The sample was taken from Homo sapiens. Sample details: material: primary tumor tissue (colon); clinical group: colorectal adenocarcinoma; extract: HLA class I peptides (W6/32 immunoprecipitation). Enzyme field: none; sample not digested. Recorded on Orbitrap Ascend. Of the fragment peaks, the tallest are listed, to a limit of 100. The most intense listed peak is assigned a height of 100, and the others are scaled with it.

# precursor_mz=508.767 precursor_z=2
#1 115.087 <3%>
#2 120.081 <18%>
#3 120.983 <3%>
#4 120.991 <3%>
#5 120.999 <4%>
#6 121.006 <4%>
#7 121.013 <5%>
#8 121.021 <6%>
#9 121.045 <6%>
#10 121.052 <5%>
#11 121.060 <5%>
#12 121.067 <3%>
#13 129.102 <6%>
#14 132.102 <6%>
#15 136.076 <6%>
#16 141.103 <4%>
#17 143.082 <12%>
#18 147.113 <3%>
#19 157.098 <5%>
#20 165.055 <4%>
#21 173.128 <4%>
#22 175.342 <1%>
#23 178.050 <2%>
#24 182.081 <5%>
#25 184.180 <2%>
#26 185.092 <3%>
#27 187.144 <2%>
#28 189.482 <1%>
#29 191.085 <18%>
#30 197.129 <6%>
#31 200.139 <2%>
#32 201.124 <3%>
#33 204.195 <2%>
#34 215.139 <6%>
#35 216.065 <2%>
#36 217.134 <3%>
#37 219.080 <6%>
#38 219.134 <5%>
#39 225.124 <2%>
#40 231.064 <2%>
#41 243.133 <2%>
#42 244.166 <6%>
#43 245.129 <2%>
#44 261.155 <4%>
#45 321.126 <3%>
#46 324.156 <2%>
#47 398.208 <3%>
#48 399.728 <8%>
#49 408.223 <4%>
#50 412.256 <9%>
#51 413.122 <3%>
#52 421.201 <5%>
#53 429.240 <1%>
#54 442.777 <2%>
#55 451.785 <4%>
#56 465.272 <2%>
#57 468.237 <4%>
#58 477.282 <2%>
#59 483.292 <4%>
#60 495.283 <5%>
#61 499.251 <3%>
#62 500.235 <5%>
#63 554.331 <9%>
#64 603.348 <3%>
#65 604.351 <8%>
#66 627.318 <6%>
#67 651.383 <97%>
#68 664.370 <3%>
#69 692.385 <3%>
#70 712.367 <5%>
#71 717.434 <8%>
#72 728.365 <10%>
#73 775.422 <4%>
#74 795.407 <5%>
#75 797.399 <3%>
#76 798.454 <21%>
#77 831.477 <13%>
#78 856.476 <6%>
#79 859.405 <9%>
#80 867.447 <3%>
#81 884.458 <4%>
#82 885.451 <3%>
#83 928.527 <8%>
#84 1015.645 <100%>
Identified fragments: y1 (147.113), y2 (244.166), y4 (412.256), y5 (483.292), y6 (554.331), y7 (651.383), y8 (798.454), y8²⁺ (399.728), b2 (219.080), y1-H2O (129.102), a2 (191.085), int PAAPA (408.223), immonium F (120.081)
Candidate: SMFPAAPAPK
Certainty: very high, 99%
Monoisotopic mass: 1015.5161 Da
Share of listed intensity explained: 35%
Cleavages seen: 7 of 9
Organism: Homo sapiens
Residues the ladder does not order: S1-M2, P7-A8